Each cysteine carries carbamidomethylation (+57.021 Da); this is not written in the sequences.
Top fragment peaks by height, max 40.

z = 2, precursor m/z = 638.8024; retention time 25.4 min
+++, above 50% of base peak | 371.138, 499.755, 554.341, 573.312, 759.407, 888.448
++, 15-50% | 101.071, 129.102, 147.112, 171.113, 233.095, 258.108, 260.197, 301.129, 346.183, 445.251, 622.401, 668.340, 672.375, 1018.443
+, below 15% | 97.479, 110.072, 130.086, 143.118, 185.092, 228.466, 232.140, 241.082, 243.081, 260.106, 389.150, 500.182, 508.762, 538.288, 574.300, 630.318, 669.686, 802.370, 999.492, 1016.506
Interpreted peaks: y2 +GR at 232.14 | y3 +N at 346.18 | y4 +V at 445.25 | y5 +Q at 573.31 | y6 +V at 672.38 | y7 +S at 759.41 | y8 +E at 888.45 | y9 +Q at 1016.51 | y9(2+) at 508.76 | b3 +EMQ at 389.15 | y9-NH3 at 999.49 | y9-H2O(2+) at 499.76 | b2-H2O at 243.08 | b3-H2O at 371.14 | b4-H2O at 500.18 | a2 at 233.10 | int(QE) at 258.11 | int(MQ) at 260.11 | imm. Q at 101.07
Candidates:
- EMQESVQVNGR, probability 99%
Modified residues: none
Molecular formula: C50H85N17O20S
Calculated mass: 1275.5877 Da
Error: +2.0 ppm
Explained intensity: 57%
Observed mass: 1275.590 Da
Residues whose order the peaks leave open: E1-M2, G10-R11

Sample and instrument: Origin (species): Homo sapiens. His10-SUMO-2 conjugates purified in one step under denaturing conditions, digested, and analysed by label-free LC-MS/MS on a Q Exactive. The sample: strain: U2OS; extract: His10-SUMO-2 conjugate purification (denaturing). The peptides result from digestion with trypsin. The data were collected using HCD fragmentation.